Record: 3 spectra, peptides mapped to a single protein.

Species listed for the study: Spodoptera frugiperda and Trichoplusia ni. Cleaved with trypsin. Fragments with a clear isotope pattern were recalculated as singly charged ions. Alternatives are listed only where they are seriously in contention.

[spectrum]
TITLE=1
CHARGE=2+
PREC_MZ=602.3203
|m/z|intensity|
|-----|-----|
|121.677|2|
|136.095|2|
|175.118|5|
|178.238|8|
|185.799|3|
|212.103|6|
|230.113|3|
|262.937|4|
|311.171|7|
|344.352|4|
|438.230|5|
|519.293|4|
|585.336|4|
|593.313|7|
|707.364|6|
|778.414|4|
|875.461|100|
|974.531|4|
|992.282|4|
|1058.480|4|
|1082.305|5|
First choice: QTVPASTGSSIR [99%]
Identified fragments:
175.118,y1+
519.293,y5+
707.364,y7+
778.414,y8+
875.461,y9+
438.230,y9++
974.531,y10+
230.113,b2+
212.103,b2-H2O+
311.171,b3-H2O+
593.313,prec-H2O++

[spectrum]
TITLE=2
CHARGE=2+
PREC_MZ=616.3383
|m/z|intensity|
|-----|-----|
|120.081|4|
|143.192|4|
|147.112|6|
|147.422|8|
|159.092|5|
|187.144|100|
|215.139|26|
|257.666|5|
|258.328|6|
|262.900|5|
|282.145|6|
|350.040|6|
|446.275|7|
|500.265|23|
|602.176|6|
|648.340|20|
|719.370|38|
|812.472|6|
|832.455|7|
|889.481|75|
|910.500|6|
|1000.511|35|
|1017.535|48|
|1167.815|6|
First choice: TLQGLASDWLK [99%]
Identified fragments:
147.112,y1+
446.275,y3+
648.340,y5+
719.370,y6+
832.455,y7+
889.481,y8+
1017.535,y9+
215.139,b2+
1000.511,y9-NH3+
500.265,y9-H2O++
187.144,a2+
159.092,imm W

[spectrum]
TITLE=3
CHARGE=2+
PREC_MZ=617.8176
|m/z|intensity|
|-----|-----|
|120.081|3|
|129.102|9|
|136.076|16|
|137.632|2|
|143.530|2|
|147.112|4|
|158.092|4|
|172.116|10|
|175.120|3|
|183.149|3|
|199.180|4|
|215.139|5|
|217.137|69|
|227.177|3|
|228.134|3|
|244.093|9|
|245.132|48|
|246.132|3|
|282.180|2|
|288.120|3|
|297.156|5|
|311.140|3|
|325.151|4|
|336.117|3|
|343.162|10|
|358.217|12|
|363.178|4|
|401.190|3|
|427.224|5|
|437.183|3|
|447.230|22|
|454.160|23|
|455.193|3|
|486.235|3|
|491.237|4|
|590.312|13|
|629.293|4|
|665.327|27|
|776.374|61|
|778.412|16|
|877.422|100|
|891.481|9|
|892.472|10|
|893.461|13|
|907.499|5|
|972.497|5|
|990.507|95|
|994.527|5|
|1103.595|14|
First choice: MLLTGEVQGMR [99%]
Identified fragments:
175.120,y1+
363.178,y3+
491.237,y4+
590.312,y5+
776.374,y7+
877.422,y8+
990.507,y9+
1103.595,y10+
245.132,b2+
358.217,b3+
158.092,y1-NH3+
972.497,y9-H2O+
217.137,a2+
199.180,LL-CO internal
215.139,LT internal
227.177,LL internal
228.134,VQ internal
288.120,TGE internal

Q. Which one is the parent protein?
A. Uncharacterized protein LOC113504249 (LOC113504249, A0A7E5WNC8, Trichoplusia ni).